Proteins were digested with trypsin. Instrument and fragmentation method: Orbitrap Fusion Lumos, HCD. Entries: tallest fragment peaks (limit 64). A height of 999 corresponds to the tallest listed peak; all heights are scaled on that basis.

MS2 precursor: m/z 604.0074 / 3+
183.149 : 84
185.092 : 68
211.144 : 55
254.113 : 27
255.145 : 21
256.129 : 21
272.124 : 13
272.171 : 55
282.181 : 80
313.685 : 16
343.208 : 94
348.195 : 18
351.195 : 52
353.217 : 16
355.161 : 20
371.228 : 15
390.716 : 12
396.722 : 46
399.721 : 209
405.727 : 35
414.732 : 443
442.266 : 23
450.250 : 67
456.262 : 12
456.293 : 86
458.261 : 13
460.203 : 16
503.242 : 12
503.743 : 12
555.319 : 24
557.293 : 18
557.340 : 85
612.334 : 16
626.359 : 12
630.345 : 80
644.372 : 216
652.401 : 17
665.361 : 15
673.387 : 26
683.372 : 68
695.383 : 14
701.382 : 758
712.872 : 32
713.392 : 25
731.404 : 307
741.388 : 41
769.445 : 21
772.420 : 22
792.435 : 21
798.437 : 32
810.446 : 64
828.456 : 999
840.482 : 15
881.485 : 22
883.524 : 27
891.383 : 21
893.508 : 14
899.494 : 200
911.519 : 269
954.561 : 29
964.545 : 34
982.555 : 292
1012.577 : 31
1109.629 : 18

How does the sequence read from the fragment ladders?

The precursor at m/z 604.0074 with charge 3+ has a neutral mass of 1809.000 Da.

Starting from water plus a proton (19.018), the y series reads from the C-terminus:
y2 272.171: +253.153 = possibly P + R (order not shown)
y3 343.208: +71.037 = A
y4 456.293: +113.085 = L/I
y5 557.340: +101.047 = T
y6 644.372: +87.032 = S
y7 731.404: +87.032 = S
y8 828.456: +97.052 = P
y9 899.494: +71.038 = A
y10 1012.577: +113.083 = L/I
y11 1109.629: +97.052 = P
The last y ion falls 700.38 short of MH+, which corresponds to unidentified residues

b series, N-terminal residue first, counted from a proton (1.007):
b(n) 371.228: +370.221 = unidentified residues
b(n) 458.261: +87.033 = S
b(n) 630.345: +172.084 = possibly A + T (order not shown)
b(n) 701.382: +71.037 = A
b(n) 798.437: +97.055 = P
b(n) 911.519: +113.082 = L/I
b(n) 982.555: +71.036 = A

Partial sequence: {370.221}S{172.084}APLAPSSTLA{253.153}. Each L may be isoleucine.

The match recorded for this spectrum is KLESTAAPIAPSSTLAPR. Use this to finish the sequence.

370.221 = KLE (calculated 370.222)
172.084 = TA (calculated 172.085)
253.153 = PR (calculated 253.154)
The peptide's calculated mass is 1809.000 Da.

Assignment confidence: 99%
Peaks accounted for:
| m/z | ion |
|---|---|
| 272.171 | y2 |
| 343.208 | y3 |
| 456.293 | y4 |
| 557.340 | y5 |
| 644.372 | y6 |
| 731.404 | y7 |
| 828.456 | y8 |
| 414.732 | y8++ |
| 899.494 | y9 |
| 450.250 | y9++ |
| 1012.577 | y10 |
| 1109.629 | y11 |
| 555.319 | y11++ |
| 626.359 | y13++ |
| 371.228 | b3 |
| 458.261 | b4 |
| 630.345 | b6 |
| 701.382 | b7 |
| 351.195 | b7++ |
| 798.437 | b8 |
| 399.721 | b8++ |
| 911.519 | b9 |
| 456.262 | b9++ |
| 982.555 | b10 |
| 255.145 | y2-NH3 |
| 313.685 | y6-H2O++ |
| 713.392 | y7-H2O |
| 810.446 | y8-H2O |
| 405.727 | y8-H2O++ |
| 881.485 | y9-H2O |
| 353.217 | b3-H2O |
| 612.334 | b6-H2O |
| 683.372 | b7-H2O |
| 390.716 | b8-H2O++ |
| 893.508 | b9-H2O |
| 964.545 | b10-H2O |
| 673.387 | a7 |
| 883.524 | a9 |
| 954.561 | a10 |
| 183.149 | PI-CO internal |
| 185.092 | PS internal |
| 211.144 | PI internal |
| 254.113 | PSS-H2O internal |
| 256.129 | APS internal |
| 272.124 | PSS internal |
| 282.181 | API internal |
| 557.293 | PSSTLA internal |